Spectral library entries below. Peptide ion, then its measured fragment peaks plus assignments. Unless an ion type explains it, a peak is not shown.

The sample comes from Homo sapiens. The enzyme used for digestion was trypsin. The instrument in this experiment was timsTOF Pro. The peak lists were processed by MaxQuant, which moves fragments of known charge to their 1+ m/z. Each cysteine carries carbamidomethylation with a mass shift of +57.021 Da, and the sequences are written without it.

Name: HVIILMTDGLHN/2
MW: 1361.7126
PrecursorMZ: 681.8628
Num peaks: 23
209.138 15 a2+
237.133 14 b2+
270.117 15 y2+
332.205 15 b3-H2O+
350.219 18 b3+
383.202 4 y3+
439.326 6 int VIIL
440.220 6 y4+
463.302 39 b4+
538.231 11 y5-NH3+
555.252 8 y5+
615.836 7 b11++
656.299 30 y6+
787.337 15 y7+
900.421 21 y8+
923.494 4 b8+
980.534 15 b9+
1013.515 21 y9+
1093.619 5 b10+
1108.570 16 y10-H2O+
1126.594 99 y10+
1225.656 7 y11+
1362.721 100 parent+
Confidence: confident, 99%

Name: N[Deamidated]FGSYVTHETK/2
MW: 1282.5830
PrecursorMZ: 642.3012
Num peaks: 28
235.106 15 a2+
248.160 11 y2+
251.101 3 int SY
263.106 3 b2+
267.106 4 int HE
377.202 8 y3+
389.142 6 b4-H2O+
407.154 17 b4+
467.221 6 int VTHE
469.207 9 int THET
496.247 6 y4-H2O+
514.257 20 y4+
542.225 10 a5+
552.211 13 b5-H2O+
570.216 16 b5+
597.292 12 y5-H2O+
615.310 51 y5+
669.284 6 b6+
696.374 6 y6-H2O+
714.379 73 y6+
770.337 7 b7+
877.445 52 y7+
964.480 8 y8+
1004.485 3 y9-NH3+
1019.429 3 b9-NH3+
1021.495 100 y9+
1168.568 53 y10+
1283.596 95 parent+
Confidence: confident, 99%